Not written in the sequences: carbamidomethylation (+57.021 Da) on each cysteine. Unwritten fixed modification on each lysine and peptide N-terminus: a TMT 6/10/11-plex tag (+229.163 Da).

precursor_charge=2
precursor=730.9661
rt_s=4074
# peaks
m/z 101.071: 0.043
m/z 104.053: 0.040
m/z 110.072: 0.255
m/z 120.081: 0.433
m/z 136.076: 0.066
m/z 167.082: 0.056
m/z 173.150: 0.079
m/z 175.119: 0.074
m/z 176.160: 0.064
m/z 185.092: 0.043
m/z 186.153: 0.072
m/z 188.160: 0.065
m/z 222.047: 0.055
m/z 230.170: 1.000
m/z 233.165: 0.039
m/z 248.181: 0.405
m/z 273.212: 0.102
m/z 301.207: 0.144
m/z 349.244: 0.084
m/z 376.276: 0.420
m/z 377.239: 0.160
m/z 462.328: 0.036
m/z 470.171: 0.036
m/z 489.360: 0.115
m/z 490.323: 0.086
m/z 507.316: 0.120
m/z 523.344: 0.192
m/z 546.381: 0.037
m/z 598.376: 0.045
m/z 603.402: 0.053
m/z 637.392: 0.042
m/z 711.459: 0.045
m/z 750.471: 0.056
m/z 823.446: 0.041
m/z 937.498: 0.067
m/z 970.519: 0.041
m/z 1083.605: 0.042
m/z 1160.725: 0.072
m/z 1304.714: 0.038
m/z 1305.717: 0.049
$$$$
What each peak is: Imm-F (120.081); cleaved tag (230.170); a1 (273.212); b1 (301.207); y1 (376.276); y2 (489.360); b4 (598.376); y3 (603.402); b5 (711.459); y4 (750.471); y8 (1160.725)
Match: APSLLFNLK
Probability: 0.99
Modified residues: only the fixed ones | Formula: C64[13C]8H119N13[15N]2O16 | Monoisotopic mass: 1459.9168 Da | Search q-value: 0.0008 | Protein's organism: Mus musculus | Observed mass: 1459.918 Da | Stretches of unproven order: P2-L4

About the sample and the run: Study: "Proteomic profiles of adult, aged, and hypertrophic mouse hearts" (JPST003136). The analysed material came from Mus musculus. The sample: strain: C57BL/6J; material: heart left ventricle. Digest: trypsin. Instrument: Q Exactive; fragmentation: HCD.